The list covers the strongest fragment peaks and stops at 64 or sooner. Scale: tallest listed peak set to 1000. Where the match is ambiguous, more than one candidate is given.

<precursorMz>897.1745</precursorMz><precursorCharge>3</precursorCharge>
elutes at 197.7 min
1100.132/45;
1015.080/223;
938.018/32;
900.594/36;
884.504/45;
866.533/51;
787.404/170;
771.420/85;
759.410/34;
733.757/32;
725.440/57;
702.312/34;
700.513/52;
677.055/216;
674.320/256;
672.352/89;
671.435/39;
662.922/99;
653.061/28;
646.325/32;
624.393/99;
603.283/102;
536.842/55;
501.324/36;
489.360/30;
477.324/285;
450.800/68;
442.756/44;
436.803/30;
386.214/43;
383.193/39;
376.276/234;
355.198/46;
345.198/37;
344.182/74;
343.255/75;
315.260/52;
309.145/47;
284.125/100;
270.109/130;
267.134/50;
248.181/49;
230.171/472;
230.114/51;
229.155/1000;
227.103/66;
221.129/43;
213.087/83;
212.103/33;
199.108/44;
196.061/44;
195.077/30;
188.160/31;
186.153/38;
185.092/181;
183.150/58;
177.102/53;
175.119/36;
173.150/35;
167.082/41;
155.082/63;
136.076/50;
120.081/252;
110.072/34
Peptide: [TMT6plex]-LK[TMT6plex]AETALRPGYTPGDLGFDPL
Chance of being right: 99%
Alternative assignments: none
Molecular formula: C118[13C]8H199N27[15N]2O35
Calculated monoisotopic mass: 2688.4892 Da
Precursor error: +4.6 ppm
Bond coverage: 10 of 20
Taxon: Emiliania huxleyi
Precursor neutral mass: 2688.502 Da
Stretches of unproven order: A3-E4, L7-R8, P9-D15, L16-G17, P20-L21
Ion assignments: {"F immonium": 120.081, "Y immonium": 136.076, "y2": 229.155, "tag ion": 230.171, "PGD internal": 270.109, "a1": 315.260, "b1": 343.255, "y3": 344.182, "PGDL internal": 383.193, "b4++": 450.800, "b5++": 501.324, "b6++": 536.842, "b8-NH3++": 662.922, "b8++": 671.435, "b2": 700.513, "b4": 900.594, "b15++": 1015.080, "b17++": 1100.132}

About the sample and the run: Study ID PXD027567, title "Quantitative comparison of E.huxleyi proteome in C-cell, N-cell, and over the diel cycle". The sample was prepared from Emiliania huxleyi. Proteolytic enzyme: trypsin. Recorded with HCD fragmentation (instrument: Q Exactive HF).